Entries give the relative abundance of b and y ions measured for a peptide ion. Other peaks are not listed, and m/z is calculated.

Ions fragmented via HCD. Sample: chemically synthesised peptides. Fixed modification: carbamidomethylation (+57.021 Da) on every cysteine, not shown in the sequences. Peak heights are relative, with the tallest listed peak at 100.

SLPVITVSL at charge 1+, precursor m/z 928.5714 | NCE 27
	201.123 : 13 = b2
	219.134 : 10 = y2
	298.176 : 34 = b3
	318.202 : 7 = y3
	397.245 : 100 = b4
	419.250 : 9 = y4
	510.329 : 86 = b5
	532.334 : 20 = y5
	611.376 : 42 = b6
	710.445 : 23 = b7
	728.455 : 62 = y7
	797.477 : 9 = b8

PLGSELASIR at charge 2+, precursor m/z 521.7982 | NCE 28
	175.119 : 4 = y1
	211.144 : 35 = b2
	268.166 : 8 = b3
	288.203 : 1 = y2
	355.198 : 5 = b4
	375.235 : 5 = y3
	446.272 : 9 = y4
	473.272 : 4 = y9²⁺
	484.240 : 5 = b5
	559.356 : 12 = y5
	597.324 : 2 = b6
	668.361 : 2 = b7
	688.399 : 9 = y6
	775.431 : 10 = y7
	832.452 : 100 = y8
	945.536 : 28 = y9

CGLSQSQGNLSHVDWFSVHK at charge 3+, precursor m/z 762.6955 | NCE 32
	147.113 : 9 = y1
	218.059 : 34 = b2
	284.172 : 18 = y2
	331.143 : 26 = b3
	418.175 : 3 = b4
	470.272 : 4 = y4
	546.234 : 2 = b5
	617.341 : 4 = y5
	677.849 : 2 = y11²⁺
	763.381 : 100 = y13²⁺
	803.420 : 9 = y6
	835.373 : 2 = b15²⁺
	870.926 : 16 = y15²⁺
	918.447 : 9 = y7
	978.472 : 12 = y17²⁺
	1017.515 : 6 = y8
	1035.014 : 2 = y18²⁺
	1154.574 : 5 = y9
	1241.606 : 7 = y10

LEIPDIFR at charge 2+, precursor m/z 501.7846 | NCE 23
	175.119 : 1 = y1
	243.134 : 85 = b2
	322.187 : 1 = y2
	324.179 : 9 = y5²⁺
	356.218 : 21 = b3
	380.721 : 24 = y6²⁺
	435.271 : 2 = y3
	550.298 : 2 = y4
	568.298 : 1 = b5
	647.351 : 100 = y5
	760.435 : 29 = y6
	889.478 : 6 = y7

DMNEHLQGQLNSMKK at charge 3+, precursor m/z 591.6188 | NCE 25
	147.113 : 26 = y1
	247.075 : 15 = b2
	360.707 : 5 = y6²⁺
	361.118 : 5 = b3
	434.685 : 8 = b7²⁺
	453.247 : 10 = y8²⁺
	463.195 : 7 = b8²⁺
	493.280 : 11 = y4
	527.225 : 5 = b9²⁺
	573.819 : 9 = y10²⁺
	583.767 : 5 = b10²⁺
	607.323 : 26 = y5
	642.348 : 23 = y11²⁺
	706.869 : 13 = y12²⁺
	720.407 : 16 = y6
	763.891 : 100 = y13²⁺
	868.362 : 8 = b7
	905.487 : 8 = y8
	925.383 : 7 = b8
	1053.442 : 9 = b9

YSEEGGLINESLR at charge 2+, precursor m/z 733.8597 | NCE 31
	175.119 : 13 = y1
	251.103 : 20 = b2
	288.203 : 3 = y2
	375.235 : 14 = y3
	380.145 : 6 = b3
	504.278 : 10 = y4
	509.188 : 5 = b4
	544.291 : 2 = y10²⁺
	566.209 : 1 = b5
	618.321 : 51 = y5
	623.231 : 1 = b6
	652.328 : 1 = y12²⁺
	731.405 : 48 = y6
	736.315 : 2 = b7
	844.489 : 16 = y7
	849.399 : 1 = b8
	901.510 : 30 = y8
	958.532 : 100 = y9
	1087.574 : 54 = y10
	1216.617 : 22 = y11
	1303.649 : 19 = y12

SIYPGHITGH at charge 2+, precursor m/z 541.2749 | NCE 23
	156.077 : 13 = y1
	201.123 : 30 = b2
	213.098 : 1 = y2
	311.159 : 1 = y6²⁺
	314.146 : 3 = y3
	359.685 : 30 = y7²⁺
	364.187 : 22 = b3
	427.230 : 2 = y4
	441.217 : 92 = y8²⁺
	461.239 : 1 = b4
	497.759 : 2 = y9²⁺
	518.261 : 2 = b5
	564.289 : 3 = y5
	621.310 : 5 = y6
	655.320 : 1 = b6
	718.363 : 100 = y7
	768.404 : 2 = b7
	869.452 : 1 = b8
	881.426 : 34 = y8
	926.473 : 5 = b9

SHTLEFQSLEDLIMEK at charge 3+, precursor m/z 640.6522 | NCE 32
	147.113 : 22 = y1
	225.098 : 39 = b2
	276.155 : 22 = y2
	326.146 : 22 = b3
	358.174 : 26 = b6²⁺
	407.196 : 77 = y3
	439.230 : 9 = b4
	520.280 : 25 = y4
	568.273 : 100 = b5
	633.364 : 25 = y5
	715.341 : 45 = b6
	748.391 : 48 = y6
	843.400 : 25 = b7
	877.434 : 100 = y7
	930.432 : 27 = b8
	990.518 : 25 = y8
	1077.550 : 45 = y9